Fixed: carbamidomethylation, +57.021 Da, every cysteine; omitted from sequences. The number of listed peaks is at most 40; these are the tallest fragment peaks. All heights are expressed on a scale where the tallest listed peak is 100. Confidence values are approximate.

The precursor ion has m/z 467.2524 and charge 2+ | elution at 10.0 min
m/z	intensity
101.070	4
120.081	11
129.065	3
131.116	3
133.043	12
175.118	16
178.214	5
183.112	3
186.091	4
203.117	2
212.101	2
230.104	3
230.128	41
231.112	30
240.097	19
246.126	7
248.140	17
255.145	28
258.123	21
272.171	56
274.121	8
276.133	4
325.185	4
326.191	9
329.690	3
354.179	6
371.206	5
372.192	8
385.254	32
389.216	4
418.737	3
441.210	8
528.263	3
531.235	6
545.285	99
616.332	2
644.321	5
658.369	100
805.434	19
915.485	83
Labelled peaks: 175.118 y1, 272.171 y2, 385.254 y3, 545.285 y4, 658.369 y5, 329.690 y5(2+), 805.434 y6, 276.133 b2, 389.216 b3, 255.145 y2-17, 528.263 y4-17, 258.123 b2-18, 371.206 b3-18, 372.192 b3-17, 531.235 b4-18, 644.321 b5-18, 101.070 a1, 248.140 a2, 246.126 internal LC-28, 274.121 internal LC, 120.081 imm F, 133.043 imm C(cam)
Top candidate: QFLCIPR
How sure: confident, 99%
Mods: only the fixed ones; Theoretical neutral mass: 932.4902 Da; Matched intensity: 67%; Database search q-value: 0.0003; Neutral mass: 932.490 Da

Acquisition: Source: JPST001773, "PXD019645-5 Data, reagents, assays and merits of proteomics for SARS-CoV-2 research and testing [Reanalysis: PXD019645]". Cleavage enzyme: trypsin. Instrument of acquisition: Orbitrap Fusion Lumos.